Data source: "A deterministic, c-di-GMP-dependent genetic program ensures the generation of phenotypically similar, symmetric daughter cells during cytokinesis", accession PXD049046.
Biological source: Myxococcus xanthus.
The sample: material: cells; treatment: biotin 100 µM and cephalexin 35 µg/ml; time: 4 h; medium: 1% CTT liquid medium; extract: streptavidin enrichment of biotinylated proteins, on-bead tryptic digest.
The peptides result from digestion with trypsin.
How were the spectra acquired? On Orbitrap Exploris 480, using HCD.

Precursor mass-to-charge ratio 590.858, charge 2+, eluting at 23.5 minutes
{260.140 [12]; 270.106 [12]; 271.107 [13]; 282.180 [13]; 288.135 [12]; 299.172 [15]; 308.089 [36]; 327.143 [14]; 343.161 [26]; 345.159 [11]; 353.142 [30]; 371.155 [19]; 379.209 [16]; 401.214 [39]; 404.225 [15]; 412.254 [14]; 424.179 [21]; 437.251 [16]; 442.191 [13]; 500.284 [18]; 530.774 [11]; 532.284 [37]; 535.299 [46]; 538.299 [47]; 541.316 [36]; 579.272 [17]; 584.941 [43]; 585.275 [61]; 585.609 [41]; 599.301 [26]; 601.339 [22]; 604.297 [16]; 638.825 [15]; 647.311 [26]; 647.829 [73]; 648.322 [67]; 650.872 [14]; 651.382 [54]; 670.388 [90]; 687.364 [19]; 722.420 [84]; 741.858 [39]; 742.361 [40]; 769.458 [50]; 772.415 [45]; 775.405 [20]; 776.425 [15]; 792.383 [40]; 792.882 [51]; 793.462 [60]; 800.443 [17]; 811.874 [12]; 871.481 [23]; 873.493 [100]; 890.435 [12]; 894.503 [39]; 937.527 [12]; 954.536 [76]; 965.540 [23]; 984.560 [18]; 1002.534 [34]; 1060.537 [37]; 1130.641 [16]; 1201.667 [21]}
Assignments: y3 401.214, b4 412.254, y4 500.284, y6 670.388, y7 769.458, y9 954.536
Top hit: LLGQVGLVPER, fairly confident
Mods: none
Chemical formula: C53H93N15O15
Calculated monoisotopic mass: 1179.6976 Da
Matched intensity: 14%
Bond coverage: 5 of 10
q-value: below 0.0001
Protein: Proton/peptide symporter family protein (MXAN_2607, Q1D947)
Protein positions: 201-211
Protein's organism: Myxococcus xanthus
Observed mass: 1179.701 Da
Probable second peptide in the scan: ESATAALSYLR, 2+, precursor 591.31. Ions: y4 538.299, y5 651.382, y6 722.420, y7 793.462, y8 894.503, y9 965.540